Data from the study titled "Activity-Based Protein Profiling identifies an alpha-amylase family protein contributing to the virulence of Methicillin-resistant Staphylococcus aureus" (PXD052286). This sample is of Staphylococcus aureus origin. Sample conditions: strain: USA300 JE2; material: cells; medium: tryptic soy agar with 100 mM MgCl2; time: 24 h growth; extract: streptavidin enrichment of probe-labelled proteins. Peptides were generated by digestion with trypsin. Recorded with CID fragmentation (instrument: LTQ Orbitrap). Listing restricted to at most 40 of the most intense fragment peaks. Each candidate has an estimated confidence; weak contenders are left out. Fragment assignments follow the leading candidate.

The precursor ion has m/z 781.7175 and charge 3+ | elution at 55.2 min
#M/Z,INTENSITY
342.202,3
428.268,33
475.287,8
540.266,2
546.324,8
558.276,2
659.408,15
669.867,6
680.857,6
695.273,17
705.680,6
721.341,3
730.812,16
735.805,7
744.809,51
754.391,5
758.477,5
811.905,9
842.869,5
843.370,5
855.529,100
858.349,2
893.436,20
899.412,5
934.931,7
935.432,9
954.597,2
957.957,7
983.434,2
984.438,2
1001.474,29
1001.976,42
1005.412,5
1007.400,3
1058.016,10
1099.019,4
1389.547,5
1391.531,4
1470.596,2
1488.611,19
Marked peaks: b3 (342.202), y9++ (428.268), y5 (475.287), b5-H2O (540.266), y6 (546.324), b5 (558.276), y7 (659.408), y14++ (669.867), y20+++ (705.680), b6 (721.341), y8 (758.477), y16++ (811.905), y9 (855.529), b7 (858.349), y17++ (893.436), y10 (954.597), y18++ (957.957), y19++ (1001.474), y19++ M+1 (1001.976), b8 (1005.412), y20++ (1058.016), b12 (1389.547), b13-H2O (1470.596), b13 (1488.611)
Best match: DLLSEYDFPGDDVPVIAGSALK, carrying a sodium ion in place of a proton (+21.982 Da) at an undetermined site (90%)